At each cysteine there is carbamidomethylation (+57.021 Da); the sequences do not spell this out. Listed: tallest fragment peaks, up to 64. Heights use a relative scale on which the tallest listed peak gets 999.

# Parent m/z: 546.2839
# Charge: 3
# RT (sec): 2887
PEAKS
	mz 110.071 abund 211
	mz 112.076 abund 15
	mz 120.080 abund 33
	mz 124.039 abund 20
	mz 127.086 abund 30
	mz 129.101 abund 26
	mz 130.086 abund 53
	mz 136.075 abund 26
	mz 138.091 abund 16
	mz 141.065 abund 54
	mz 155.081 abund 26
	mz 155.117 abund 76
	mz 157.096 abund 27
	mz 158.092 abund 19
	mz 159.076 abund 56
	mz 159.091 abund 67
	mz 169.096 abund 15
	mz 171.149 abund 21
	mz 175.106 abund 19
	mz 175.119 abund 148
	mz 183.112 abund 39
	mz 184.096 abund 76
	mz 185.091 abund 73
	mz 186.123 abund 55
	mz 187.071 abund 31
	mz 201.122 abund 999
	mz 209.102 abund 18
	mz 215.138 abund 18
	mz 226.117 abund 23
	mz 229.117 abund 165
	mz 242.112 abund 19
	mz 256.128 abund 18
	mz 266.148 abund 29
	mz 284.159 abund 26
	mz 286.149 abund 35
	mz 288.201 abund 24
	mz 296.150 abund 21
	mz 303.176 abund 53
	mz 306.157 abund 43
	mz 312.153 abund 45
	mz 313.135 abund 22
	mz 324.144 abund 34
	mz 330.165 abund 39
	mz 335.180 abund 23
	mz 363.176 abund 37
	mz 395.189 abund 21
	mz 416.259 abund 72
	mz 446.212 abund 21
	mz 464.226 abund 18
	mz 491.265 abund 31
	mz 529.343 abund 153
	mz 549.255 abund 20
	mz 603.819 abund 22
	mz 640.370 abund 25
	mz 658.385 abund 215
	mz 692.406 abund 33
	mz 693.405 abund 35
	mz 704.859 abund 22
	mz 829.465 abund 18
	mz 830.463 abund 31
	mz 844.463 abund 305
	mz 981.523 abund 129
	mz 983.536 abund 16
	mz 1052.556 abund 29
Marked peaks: y1 +R = 175.119, y2 +Q = 303.176, y3 +L = 416.259, y4 +L = 529.343, y5 +E = 658.385, y6 +W = 844.463, y7 +H = 981.523, y7++ = 491.265, y8 +A = 1052.556, y10++ +GP = 603.819, y12++ +TT = 704.859, b2 +N[Deamidated]L = 229.117, b3 +T = 330.165, y1-NH3 = 158.092, y2-NH3 = 286.149, y5-H2O = 640.370, b3-H2O = 312.153, b3-NH3 = 313.135, a2 = 201.122, int. GP-CO = 127.086, int. TG-H2O = 141.065, int. GP = 155.081, int. TG = 159.076, int. PA = 169.096, int. AH = 209.102, int. LT = 215.138, int. GPA = 226.117, int. TGP = 256.128, int. HW-CO = 296.150, int. PAH = 306.157, int. HW = 324.144, int. GPAH = 363.176, Imm-H = 110.071, Imm-W = 159.091
ID: N[Deamidated]LTTGPAHWELLQR (0.99)
Mods: deamidation on N1
Mass error: -4.3 ppm
Cleavages seen: 11 of 13
Organism: Homo sapiens
Measured neutral mass: 1635.830 Da

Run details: The analysed material came from Homo sapiens. Method used for fragmentation: HCD.